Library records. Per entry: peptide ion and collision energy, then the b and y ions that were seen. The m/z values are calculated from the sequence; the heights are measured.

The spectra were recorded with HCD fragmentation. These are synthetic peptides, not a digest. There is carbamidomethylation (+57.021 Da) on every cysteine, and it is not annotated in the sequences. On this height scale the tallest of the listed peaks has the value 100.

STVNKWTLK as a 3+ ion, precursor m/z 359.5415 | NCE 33
{147.113, 100} y1; {189.087, 17} b2; {260.197, 71} y2;
{361.245, 25} y3; {395.235, 13} y6^2+; {444.769, 5} y7^2+;
{547.324, 37} y4; {675.419, 19} y5; {789.462, 35} y6

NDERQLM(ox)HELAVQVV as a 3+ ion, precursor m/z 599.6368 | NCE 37
{118.086, 22} y1; {217.155, 16} y2; {452.203, 2} b7^2+;
{520.733, 20} b8^2+; {585.254, 100} b9^2+; {641.796, 77} b10^2+;
{677.314, 94} b11^2+; {726.849, 12} b12^2+; {756.363, 5} b6;
{790.878, 4} b13^2+; {903.399, 15} b7; {1040.458, 3} b8

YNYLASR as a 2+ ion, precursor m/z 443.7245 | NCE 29
{175.119, 12} y1; {262.151, 11} y2; {278.114, 49} b2;
{305.171, 1} y5^2+; {333.188, 67} y3; {441.177, 6} b3;
{446.272, 55} y4; {609.336, 100} y5; {723.378, 47} y6

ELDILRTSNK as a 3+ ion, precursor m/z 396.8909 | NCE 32
{147.113, 30} y1; {225.121, 28} y4^2+; {261.156, 7} y2;
{303.172, 17} y5^2+; {348.188, 4} y3; {359.714, 77} y6^2+;
{416.256, 52} y7^2+; {421.243, 3} b7^2+; {449.235, 9} y4;
{464.759, 9} b8^2+; {473.769, 100} y8^2+; {530.311, 6} y9^2+;
{605.337, 15} y5; {718.421, 45} y6; {831.505, 3} y7;
{946.532, 3} y8

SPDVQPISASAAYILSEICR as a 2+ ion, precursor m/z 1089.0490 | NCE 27
{185.092, 5} b2; {300.119, 34} b3; {335.150, 5} y2;
{399.187, 48} b4; {448.234, 6} y3; {527.246, 88} b5;
{577.276, 5} y4; {624.299, 3} b6; {664.308, 20} y5;
{737.383, 16} b7; {777.392, 15} y6; {777.403, 15} y14^2+;
{824.415, 5} b8; {825.930, 15} y15^2+; {889.959, 9} y16^2+;
{890.476, 20} y7; {895.452, 8} b9; {982.484, 4} b10;
{1053.521, 14} b11; {1053.540, 14} y8; {1124.558, 16} b12;
{1124.577, 16} y9; {1195.614, 13} y10; {1282.646, 25} y11;
{1353.683, 14} y12; {1440.715, 28} y13; {1553.799, 7} y14;
{1650.852, 100} y15; {1778.911, 10} y16

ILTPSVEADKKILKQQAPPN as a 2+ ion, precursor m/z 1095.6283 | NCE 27
{227.175, 8} b2; {230.114, 6} y2; {327.166, 100} y3;
{328.223, 4} b3; {398.203, 8} y4; {611.376, 2} b6;
{632.890, 2} y11^2+; {654.321, 5} y6; {782.416, 6} y7;
{811.456, 2} b8; {895.500, 4} y8; {897.030, 5} b16^2+;
{926.483, 5} b9; {932.020, 38} y17^2+; {932.549, 43} b17^2+;
{981.075, 10} b18^2+; {982.544, 16} y18^2+; {1008.584, 3} y9;
{1029.602, 3} b19^2+; {1039.086, 3} y19^2+; {1136.679, 3} y10;
{1182.673, 6} b11; {1264.774, 9} y11; {1295.757, 4} b12;
{1408.841, 7} b13; {1536.936, 10} b14; {1579.880, 3} y14;
{1793.053, 2} b16; {1864.090, 18} b17